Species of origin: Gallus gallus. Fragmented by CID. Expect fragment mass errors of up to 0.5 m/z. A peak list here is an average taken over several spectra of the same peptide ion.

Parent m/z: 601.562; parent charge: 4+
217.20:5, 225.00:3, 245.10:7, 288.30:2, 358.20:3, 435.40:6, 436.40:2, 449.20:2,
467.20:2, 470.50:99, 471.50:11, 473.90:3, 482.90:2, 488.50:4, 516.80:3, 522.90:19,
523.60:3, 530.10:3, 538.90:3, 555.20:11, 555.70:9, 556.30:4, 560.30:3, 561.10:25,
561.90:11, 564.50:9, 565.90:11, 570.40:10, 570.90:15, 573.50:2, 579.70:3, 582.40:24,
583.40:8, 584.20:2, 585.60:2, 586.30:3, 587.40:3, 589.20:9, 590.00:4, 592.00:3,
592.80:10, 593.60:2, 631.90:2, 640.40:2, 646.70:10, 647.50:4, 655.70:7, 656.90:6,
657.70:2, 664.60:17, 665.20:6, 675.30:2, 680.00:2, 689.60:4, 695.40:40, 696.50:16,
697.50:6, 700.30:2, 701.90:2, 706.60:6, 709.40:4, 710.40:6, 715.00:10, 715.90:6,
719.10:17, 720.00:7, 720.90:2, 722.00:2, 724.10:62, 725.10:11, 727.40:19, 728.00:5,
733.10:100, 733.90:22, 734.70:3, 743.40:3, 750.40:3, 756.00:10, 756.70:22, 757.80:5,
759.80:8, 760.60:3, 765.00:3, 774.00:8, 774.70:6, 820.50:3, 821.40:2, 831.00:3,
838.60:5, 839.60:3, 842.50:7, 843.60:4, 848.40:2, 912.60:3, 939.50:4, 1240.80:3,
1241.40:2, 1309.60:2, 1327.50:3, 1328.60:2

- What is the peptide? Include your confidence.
  - HSLELEEFRADHPFLFFIR | 99%

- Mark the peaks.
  [(225.00, "b2"), (288.30, "y2"), (435.40, "y3"), (436.40, "y3 13C"), (467.20, "b4"), (470.50, "y7++"), (522.90, "y12+++"), (565.90, "y13+++"), (570.40, "b14+++"), (582.40, "y4"), (583.40, "y4 13C"), (646.70, "y15+++"), (664.60, "b11++"), (695.40, "y5"), (696.50, "y5 13C"), (709.40, "b6"), (724.10, "b12-H2O++"), (727.40, "y17+++"), (733.10, "b12++"), (842.50, "y6"), (843.60, "y6 13C"), (912.60, "y14++"), (939.50, "y7"), (1327.50, "b11"), (1328.60, "b11 13C")]

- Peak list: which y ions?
  y2, y3, y4, y5, y6, y7, y12, y13, y14, y15 and y17.

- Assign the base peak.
  At m/z 733.10: b12++, corresponding to the first 12 residues (HSLELEEFRADH), charge 2+.

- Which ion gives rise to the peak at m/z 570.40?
  The peak at m/z 570.40 is b14+++: the first 14 residues (HSLELEEFRADHPF), charge 3+.

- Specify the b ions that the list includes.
  b2, b4, b6, b11, b12 and b14.